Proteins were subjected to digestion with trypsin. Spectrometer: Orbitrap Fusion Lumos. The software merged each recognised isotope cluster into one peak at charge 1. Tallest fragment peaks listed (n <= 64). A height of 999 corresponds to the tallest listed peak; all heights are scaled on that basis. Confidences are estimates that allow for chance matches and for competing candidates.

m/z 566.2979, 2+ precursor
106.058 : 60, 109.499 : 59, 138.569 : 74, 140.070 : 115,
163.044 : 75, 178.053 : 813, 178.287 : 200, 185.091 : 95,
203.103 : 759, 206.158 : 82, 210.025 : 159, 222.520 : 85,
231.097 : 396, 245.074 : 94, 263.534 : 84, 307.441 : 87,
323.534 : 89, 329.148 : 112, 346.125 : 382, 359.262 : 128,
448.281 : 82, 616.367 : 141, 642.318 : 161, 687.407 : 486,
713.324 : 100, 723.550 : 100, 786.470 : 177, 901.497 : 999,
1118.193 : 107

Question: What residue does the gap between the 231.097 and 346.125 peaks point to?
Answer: The two peaks differ by 115.028; this matches aspartate (D), residue mass 115.027.

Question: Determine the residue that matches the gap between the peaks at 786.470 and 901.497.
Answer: The gap is 115.027, which matches aspartate (D), residue mass 115.027.

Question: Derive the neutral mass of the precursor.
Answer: Taking the proton mass 1.00728 off the m/z and then multiplying by 2 gives 1130.581 Da.

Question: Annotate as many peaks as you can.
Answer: 359.262 y3, 616.367 y5, 687.407 y6, 786.470 y7, 901.497 y8, 231.097 b2, 346.125 b3, 203.103 a2, 329.148 internal AEQ

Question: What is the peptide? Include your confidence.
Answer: TEDVAEQVIK, probability 99%

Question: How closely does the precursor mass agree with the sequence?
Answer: Calculation gives m/z 566.2982, hence an error of -0.6 ppm.